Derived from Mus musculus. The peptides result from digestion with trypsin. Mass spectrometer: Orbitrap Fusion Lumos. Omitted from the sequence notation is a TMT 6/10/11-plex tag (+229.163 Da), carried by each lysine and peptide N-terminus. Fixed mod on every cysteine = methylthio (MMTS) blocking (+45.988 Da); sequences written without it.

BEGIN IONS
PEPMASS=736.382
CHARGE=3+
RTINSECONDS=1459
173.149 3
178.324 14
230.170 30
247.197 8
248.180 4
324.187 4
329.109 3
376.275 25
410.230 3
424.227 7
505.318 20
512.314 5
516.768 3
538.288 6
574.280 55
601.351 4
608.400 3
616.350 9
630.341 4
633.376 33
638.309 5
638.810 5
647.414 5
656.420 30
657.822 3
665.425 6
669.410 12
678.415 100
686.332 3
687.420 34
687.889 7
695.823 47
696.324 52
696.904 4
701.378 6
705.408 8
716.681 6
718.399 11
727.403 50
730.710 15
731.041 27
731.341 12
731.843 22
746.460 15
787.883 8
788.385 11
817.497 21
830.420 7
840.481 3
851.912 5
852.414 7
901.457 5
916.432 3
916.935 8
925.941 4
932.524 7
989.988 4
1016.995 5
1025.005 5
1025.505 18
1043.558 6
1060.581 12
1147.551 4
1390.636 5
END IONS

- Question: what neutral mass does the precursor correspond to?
  By the relation M = (m/z − 1.00728) × 3, M is 2206.124 Da.

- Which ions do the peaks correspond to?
  y1 376.275; y2 505.318; y3 633.376; y4 746.460; y5 817.497; y6 932.524; y7 1060.581; b4²⁺ 324.187; b5 718.399; b6²⁺ 424.227; b8²⁺ 516.768; b9 1147.551; b9²⁺ 574.280; b10²⁺ 638.309; b11 1390.636; b11²⁺ 695.823; b12²⁺ 731.341; b13²⁺ 787.883; b14²⁺ 851.912; b15²⁺ 916.432; y3-NH3 616.350; y7-NH3 1043.558; b4-NH3 630.341; b5-NH3 701.378; b6-NH3 830.420; b7-NH3 901.457; precursor-NH3³⁺ 730.710; cleaved tag 230.170; b10²⁺ isotope 638.810; b11²⁺ isotope 696.324; precursor-NH3³⁺ isotope 731.041; b13²⁺ isotope 788.385; b14²⁺ isotope 852.414

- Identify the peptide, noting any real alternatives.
  SSSRAEANDQDAIQEK (near certain, 99%)

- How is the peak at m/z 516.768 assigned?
  Peak m/z 516.768 -> b8²⁺: the first 8 residues (SSSRAEAN), charge 2+.

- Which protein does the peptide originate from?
  Myotilin (Myot, Q9JIF9), residues 229 to 244.